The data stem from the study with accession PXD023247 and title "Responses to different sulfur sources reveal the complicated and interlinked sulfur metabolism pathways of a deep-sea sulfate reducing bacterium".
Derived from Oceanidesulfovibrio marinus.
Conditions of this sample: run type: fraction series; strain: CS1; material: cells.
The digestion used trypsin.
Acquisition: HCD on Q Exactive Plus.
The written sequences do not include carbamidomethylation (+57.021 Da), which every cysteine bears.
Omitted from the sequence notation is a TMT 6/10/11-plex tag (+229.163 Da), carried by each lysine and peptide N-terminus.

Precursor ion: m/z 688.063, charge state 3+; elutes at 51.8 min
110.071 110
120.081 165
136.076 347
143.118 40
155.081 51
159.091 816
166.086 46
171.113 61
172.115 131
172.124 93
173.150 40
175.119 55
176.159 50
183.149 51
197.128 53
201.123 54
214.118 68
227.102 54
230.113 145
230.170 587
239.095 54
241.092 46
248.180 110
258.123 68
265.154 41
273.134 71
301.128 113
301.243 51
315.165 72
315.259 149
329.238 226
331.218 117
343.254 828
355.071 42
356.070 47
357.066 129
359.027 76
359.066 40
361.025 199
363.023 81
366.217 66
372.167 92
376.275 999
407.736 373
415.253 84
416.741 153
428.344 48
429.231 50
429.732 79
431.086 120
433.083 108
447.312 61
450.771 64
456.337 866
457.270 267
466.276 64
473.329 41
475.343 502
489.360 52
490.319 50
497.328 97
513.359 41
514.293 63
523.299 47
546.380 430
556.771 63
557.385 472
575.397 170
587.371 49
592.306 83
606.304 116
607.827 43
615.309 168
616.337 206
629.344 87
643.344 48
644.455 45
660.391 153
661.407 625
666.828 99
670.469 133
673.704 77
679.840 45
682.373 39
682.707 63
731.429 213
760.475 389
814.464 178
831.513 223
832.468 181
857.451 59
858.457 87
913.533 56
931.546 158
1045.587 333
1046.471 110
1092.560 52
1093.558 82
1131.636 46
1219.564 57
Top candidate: VPAYATVNWAVDAVK (prob. 99%)
Molecular formula: C91[13C]8H154N20[15N]2O25
Bond coverage: 13 of 14
Precursor neutral mass: 2061.167 Da
Order taken from the database: P2-A3
Annotated peaks:
imm(Y)	136.076
imm(W)	159.091
whole tag	230.170
a1	301.243
int. TVN	315.165
b1	329.238
int. NWA	372.167
y1	376.275
y2	475.343
b3	497.328
y3	546.380
b4	660.391
y4	661.407
b5	731.429
y5	760.475
b6-H2O	814.464
y6	831.513
b6	832.468
b7-H2O	913.533
b7	931.546
b8	1045.587
y8	1131.636